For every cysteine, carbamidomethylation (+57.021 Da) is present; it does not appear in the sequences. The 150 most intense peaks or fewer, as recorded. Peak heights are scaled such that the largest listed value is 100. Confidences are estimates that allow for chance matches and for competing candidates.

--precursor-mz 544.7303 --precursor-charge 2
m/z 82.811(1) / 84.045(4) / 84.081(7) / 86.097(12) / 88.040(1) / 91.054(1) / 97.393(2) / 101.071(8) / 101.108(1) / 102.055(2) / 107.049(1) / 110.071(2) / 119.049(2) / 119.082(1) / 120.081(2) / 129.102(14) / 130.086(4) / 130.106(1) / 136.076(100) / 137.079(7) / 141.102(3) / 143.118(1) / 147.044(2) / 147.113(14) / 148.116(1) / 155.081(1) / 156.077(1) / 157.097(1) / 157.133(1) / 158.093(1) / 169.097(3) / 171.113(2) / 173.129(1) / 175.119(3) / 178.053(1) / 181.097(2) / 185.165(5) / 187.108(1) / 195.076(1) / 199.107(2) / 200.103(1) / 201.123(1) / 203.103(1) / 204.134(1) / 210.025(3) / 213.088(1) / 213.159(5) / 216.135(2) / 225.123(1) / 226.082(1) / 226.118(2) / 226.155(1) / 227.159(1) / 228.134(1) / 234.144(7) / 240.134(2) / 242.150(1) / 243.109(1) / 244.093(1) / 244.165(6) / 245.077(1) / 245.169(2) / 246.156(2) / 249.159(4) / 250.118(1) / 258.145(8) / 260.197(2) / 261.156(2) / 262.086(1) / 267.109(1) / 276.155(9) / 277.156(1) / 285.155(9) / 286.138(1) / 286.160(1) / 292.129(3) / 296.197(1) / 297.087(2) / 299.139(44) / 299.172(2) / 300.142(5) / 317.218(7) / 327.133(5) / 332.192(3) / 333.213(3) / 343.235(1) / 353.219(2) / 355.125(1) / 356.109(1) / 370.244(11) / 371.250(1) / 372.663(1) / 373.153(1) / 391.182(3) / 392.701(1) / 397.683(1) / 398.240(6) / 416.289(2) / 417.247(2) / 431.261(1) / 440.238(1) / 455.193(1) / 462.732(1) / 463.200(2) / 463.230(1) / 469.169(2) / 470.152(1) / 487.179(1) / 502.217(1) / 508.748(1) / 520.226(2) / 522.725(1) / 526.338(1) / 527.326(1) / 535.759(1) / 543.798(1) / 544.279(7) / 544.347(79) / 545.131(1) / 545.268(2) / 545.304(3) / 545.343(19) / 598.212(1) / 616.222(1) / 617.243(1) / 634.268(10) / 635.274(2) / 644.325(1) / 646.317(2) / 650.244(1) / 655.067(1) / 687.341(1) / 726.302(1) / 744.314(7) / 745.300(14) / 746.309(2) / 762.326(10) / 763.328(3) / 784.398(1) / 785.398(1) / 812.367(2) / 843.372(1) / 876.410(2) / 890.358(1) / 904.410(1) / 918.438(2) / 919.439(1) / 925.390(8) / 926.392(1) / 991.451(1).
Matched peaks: {"147.113": "y1 +K", "276.155": "y2 +E", "391.182": "y3 +D", "520.226": "y4 +E", "634.268": "y5 +N", "762.326": "y6 +Q", "925.390": "y7 +Y", "463.200": "y7^2+", "327.133": "b2 +YY", "455.193": "b3 +Q", "129.102": "y1-18", "130.086": "y1-17", "258.145": "y2-18", "502.217": "y4-18", "617.243": "y5-17", "744.314": "y6-18", "745.300": "y6-17", "372.663": "y6-18^2+", "373.153": "y6-17^2+", "299.139": "a2", "226.082": "int. NE-18", "243.109": "int. QN", "244.093": "int. NE", "245.077": "int. ED", "292.129": "int. YQ", "487.179": "int. QNED", "84.045": "imm(E-18)", "84.081": "imm(K-17)", "88.040": "imm(D)", "101.071": "imm(Q)", "101.108": "imm(K)", "102.055": "imm(E)", "136.076": "imm(Y)", "130.106": "y1-18 M+1", "137.079": "imm(Y) M+1", "148.116": "y1 M+1", "277.156": "y2 M+1", "300.142": "a2 M+1", "635.274": "y5 M+1", "746.309": "y6-17 M+1", "763.328": "y6 M+1", "926.392": "y7 M+1"}
Best candidate: YYQNEDEK
Confidence: firm
Lower-ranked matches: nothing close
Calculated monoisotopic mass: 1087.4458 Da | Mass error: +0.2 ppm | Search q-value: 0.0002 | Taxon: Porites lobata | Order taken from the database: none

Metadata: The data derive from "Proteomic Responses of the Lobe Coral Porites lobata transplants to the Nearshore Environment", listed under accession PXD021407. organism=Porites lobata. Conditions of this sample: material: coral fragment; extract: host S9 post-mitochondrial protein fraction, tryptic digest. The digest was prepared with trypsin. MS instrument: Q Exactive | fragmentation: HCD.